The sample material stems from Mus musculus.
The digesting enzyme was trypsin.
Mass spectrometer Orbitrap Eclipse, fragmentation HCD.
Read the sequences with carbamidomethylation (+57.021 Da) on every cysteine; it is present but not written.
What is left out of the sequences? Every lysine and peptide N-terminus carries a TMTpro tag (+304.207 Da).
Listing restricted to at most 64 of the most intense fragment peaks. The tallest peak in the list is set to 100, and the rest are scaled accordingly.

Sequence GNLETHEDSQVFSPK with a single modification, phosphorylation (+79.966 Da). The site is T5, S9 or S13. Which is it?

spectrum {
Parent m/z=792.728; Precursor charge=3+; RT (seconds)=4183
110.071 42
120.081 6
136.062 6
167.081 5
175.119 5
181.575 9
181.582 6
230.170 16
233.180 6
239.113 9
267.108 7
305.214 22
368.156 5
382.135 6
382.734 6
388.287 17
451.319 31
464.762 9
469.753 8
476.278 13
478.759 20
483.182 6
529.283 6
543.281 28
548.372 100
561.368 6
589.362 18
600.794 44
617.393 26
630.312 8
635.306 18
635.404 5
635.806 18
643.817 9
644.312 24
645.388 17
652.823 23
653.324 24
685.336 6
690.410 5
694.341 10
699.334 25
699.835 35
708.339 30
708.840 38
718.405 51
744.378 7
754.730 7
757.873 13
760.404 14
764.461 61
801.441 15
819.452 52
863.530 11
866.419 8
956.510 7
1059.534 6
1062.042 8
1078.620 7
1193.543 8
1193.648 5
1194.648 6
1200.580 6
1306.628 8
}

Compatible with b9 2+ at 644.312, b10 2+ at 708.339 and b11 2+ at 757.873: S13. Not compatible: S9. Modification at S13 explains b8 2+ at 600.794, b10 2+ at 708.339 and b5 at 819.452; modification at T5 does not. The modification is assigned to S13: GNLETHEDSQVFS(+79.97)PK.

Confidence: 0.99
Fragment ions: 110.071 -> imm. H | 120.081 -> imm. F | 239.113 -> internal TH | 267.108 -> internal HE | 305.214 -> cleaved tag | 368.156 -> internal ETH | 382.135 -> internal HED | 382.734 -> y4-H3PO4 2+ | 451.319 -> y1 | 469.753 -> b6-H2O 2+ | 476.278 -> b2 | 478.759 -> b6 2+ | 483.182 -> internal THED | 543.281 -> b7 2+ | 548.372 -> y2 | 561.368 -> a3 | 589.362 -> b3 | 600.794 -> b8 2+ | 617.393 -> y3-H3PO4 | 635.306 -> b9-H2O 2+ | 635.806 -> b9-H2O 2+ M+1 | 644.312 -> b9 2+ | 690.410 -> a4 | 699.334 -> b10-H2O 2+ | 699.835 -> b10-H2O 2+ M+1 | 708.339 -> b10 2+ | 708.840 -> b10 2+ M+1 | 718.405 -> b4 | 757.873 -> b11 2+ | 764.461 -> y4-H3PO4 | 801.441 -> b5-H2O | 819.452 -> b5 | 863.530 -> y5-H3PO4 | 956.510 -> b6 | 1078.620 -> y7-H3PO4 | 1193.648 -> y8-H3PO4 | 1194.648 -> y8-H3PO4 M+1 | 1200.580 -> b8